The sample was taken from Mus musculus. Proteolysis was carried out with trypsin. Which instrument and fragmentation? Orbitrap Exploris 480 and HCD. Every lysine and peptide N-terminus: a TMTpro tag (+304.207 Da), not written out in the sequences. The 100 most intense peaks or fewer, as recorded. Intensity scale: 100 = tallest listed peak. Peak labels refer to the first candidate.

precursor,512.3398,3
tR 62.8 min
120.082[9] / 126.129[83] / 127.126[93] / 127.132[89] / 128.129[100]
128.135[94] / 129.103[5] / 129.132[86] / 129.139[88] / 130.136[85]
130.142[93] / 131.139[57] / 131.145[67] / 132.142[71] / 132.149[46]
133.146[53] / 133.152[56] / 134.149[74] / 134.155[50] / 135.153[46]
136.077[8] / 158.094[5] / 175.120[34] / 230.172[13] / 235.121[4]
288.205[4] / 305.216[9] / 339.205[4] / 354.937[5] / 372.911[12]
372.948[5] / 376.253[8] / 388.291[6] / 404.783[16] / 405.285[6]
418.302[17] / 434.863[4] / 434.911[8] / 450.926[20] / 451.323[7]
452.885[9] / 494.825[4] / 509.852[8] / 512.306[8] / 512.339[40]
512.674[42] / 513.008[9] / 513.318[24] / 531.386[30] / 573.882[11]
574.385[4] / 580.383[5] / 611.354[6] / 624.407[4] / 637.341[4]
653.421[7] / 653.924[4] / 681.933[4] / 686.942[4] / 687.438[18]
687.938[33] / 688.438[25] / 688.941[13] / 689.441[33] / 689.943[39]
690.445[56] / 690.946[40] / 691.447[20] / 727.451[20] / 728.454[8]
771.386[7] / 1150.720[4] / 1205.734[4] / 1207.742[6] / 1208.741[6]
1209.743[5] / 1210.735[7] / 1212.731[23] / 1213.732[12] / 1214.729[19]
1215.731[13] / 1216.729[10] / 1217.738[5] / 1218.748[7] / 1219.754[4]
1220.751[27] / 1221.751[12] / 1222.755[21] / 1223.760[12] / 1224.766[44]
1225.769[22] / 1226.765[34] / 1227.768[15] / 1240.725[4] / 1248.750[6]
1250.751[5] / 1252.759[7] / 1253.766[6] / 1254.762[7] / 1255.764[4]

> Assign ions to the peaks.
tag reporter: 128.13
tag reporter: 128.14
tag reporter: 127.13
tag reporter: 130.14
tag reporter: 127.13
tag reporter: 129.14
tag reporter: 129.13
tag reporter: 130.14
tag reporter: 126.13
tag reporter: 134.15
tag reporter: 132.14
tag reporter: 131.15
tag reporter: 131.14
tag reporter: 133.15
tag reporter: 133.15
tag reporter: 134.16
tag reporter: 135.15
tag reporter: 132.15
precursor^3 13C: 512.67
precursor^3: 512.34
y1: 175.12
y6: 727.45
b2^2: 404.78
b5^2: 573.88
precursor^3 13C2: 513.01
tag ion: 305.22
y6 13C: 728.45
b1: 376.25
b4^2: 509.85
b2^2 13C: 405.29
y7^2: 580.38
y1-17: 158.09
b5^2 13C: 574.39
b6^2: 624.41
y2: 288.21

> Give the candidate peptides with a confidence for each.
1. AKPLQTLR (prob. 0.98)

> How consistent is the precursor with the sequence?
That is an error of +8.1 ppm, since the calculated m/z is 512.3357.

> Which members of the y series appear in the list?
y1, y2, y6 and y7.

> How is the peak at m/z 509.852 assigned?
The identity of the m/z 509.852 peak is b4^2: the first 4 residues (AKPL), charge 2+.